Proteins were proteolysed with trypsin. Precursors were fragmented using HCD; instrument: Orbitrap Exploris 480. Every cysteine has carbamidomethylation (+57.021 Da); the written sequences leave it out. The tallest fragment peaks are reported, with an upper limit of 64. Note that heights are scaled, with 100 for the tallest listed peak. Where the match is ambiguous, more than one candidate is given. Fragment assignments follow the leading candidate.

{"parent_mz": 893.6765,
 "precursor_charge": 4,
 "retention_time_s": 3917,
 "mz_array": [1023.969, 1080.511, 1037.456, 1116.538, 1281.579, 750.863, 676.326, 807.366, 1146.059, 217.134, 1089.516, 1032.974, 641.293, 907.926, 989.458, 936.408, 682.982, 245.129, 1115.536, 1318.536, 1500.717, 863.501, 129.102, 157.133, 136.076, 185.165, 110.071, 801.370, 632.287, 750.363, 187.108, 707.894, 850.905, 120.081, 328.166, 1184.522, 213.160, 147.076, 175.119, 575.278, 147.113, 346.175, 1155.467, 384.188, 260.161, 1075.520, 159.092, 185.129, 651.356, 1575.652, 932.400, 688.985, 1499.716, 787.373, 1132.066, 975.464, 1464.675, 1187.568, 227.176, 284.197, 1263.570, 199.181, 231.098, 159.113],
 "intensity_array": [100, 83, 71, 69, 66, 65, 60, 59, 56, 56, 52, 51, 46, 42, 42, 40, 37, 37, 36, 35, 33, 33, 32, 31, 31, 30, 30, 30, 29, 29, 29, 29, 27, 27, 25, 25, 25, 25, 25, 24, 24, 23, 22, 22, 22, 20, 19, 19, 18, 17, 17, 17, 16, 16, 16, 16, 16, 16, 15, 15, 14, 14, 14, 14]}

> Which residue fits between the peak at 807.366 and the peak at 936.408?
The peaks are 129.042 apart, matching glutamate (E) with residue mass 129.043.

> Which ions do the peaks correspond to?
{"b17-H2O++": 1023.969, "b18-H2O++": 1080.511, "y9": 1037.456, "y11": 1281.579, "y6": 676.326, "y7": 807.366, "b19++": 1146.059, "int. PF-CO": 217.134, "b18++": 1089.516, "b17++": 1032.974, "y11++": 641.293, "b15++": 907.926, "b16++": 989.458, "y8": 936.408, "int. PF": 245.129, "y1-H2O": 129.102, "a2": 157.133, "immonium Y": 136.076, "immonium H": 110.071, "b13++": 801.370, "y11-H2O++": 632.287, "b14++": 850.905, "immonium F": 120.081, "int. PFT-H2O": 328.166, "y10": 1184.522, "y5": 575.278, "y1": 147.113, "int. PFT": 346.175, "b2": 185.129, "b17+++": 688.985, "b12": 1464.675, "int. LL": 227.176, "y11-H2O": 1263.570, "int. LL-CO": 199.181, "int. TE": 231.098}

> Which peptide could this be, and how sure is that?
{"AIEQYLHEHEVDHVNYSLLPFTEMTNDQAK": "99%"}